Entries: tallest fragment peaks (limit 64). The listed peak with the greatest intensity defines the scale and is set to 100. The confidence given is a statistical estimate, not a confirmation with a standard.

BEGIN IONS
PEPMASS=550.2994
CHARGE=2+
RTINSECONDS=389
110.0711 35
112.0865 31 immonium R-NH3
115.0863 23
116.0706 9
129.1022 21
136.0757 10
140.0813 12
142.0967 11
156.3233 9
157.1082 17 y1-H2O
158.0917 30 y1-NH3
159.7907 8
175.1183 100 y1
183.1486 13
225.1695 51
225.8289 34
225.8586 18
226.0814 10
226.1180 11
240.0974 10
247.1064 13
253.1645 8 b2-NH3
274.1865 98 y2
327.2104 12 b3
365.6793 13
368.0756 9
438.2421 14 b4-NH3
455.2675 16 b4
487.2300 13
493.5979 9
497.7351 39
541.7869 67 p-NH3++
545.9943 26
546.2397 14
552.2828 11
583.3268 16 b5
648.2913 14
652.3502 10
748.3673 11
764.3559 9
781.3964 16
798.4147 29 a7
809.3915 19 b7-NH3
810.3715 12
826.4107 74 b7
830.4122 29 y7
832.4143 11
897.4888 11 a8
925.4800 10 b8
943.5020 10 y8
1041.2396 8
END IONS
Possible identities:
#1 RIGQQNEVR (prob. 99%)
Mods: none | Chemical formula: C44H78N18O15 | Share of listed intensity explained: 53% | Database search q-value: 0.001 | Specificity: one end was not made by the enzyme

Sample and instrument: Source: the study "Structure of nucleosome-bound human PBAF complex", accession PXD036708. The specimen is from Homo sapiens. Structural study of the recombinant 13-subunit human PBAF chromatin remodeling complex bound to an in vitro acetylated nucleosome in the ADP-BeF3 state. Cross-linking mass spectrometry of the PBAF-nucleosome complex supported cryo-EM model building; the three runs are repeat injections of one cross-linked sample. Experimental condition: strain: Expi293F; material: purified recombinant PBAF complex bound to acetylated nucleosome; treatment: DSS cross-linking with ADP-BeF3. Protease: trypsin. The instrument was Q Exactive, and the fragmentation method was HCD.